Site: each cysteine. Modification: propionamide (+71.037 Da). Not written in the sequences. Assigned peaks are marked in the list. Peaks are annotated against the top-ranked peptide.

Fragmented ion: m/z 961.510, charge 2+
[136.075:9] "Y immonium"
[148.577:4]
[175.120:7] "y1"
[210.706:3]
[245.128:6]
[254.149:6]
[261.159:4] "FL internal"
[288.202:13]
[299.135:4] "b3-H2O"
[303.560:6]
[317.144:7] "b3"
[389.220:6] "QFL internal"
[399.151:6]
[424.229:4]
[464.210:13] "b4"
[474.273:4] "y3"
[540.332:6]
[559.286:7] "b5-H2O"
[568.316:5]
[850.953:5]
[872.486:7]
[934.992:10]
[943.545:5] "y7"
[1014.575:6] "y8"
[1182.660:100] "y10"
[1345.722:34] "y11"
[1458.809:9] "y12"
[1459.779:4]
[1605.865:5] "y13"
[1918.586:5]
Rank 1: STQFLYPAALLQDLWR
Confidence: firm
Not ruled out: nothing close
PTMs: none | Chemical formula: C91H136N22O24 | Theoretical neutral mass: 1921.0098 Da | Intensity explained: 71% | Cleavages seen: 8 of 15 | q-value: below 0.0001 | Protein match: alpha-mannosidase (MAN2C1, F1MWT0) | Species: Bos taurus | Order not shown by the fragments: S1-Q3, P7-A8, L10-D13, L14-W15

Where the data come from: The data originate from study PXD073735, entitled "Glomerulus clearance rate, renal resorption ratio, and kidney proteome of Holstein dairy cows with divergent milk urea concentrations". Biological source: Bos taurus. The digest was prepared with trypsin. The instrument in this experiment was Q Exactive HF.